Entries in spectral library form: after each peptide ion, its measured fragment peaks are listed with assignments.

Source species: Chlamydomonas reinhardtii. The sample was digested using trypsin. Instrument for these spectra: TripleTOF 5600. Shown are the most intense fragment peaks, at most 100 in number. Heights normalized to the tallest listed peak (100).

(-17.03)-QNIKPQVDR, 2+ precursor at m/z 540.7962
128.69	4	?
129.10	35	?
129.11	8	?
129.11	8	immonium R
136.06	4	?
152.06	4	?
175.11	8	?
175.12	4	y1
175.13	4	?
226.12	8	?
226.13	4	?
242.18	4	?
273.13	4	?
290.15	4	y2
294.11	4	?
311.17	4	a3
311.18	4	?
325.16	4	?
356.70	4	?
371.71	4	y6++
389.21	4	y3
405.20	4	?
440.22	4	?
440.25	4	?
450.23	8	b4-NH3
450.25	4	?
517.27	4	y4
517.29	4	?
531.79	4	precursor-H2O++
536.28	4	?
538.27	4	?
539.03	4	?
564.31	4	b5
580.28	4	?
596.27	4	?
597.30	4	y5-NH3
597.32	4	?
613.19	4	?
614.29	16	?
614.30	12	?
614.31	32	?
614.32	71	y5
614.33	100	?
614.36	28	?
742.43	12	y6
742.44	4	?
742.45	4	?
906.48	8	b8
906.49	4	?
Estimated probability: 99%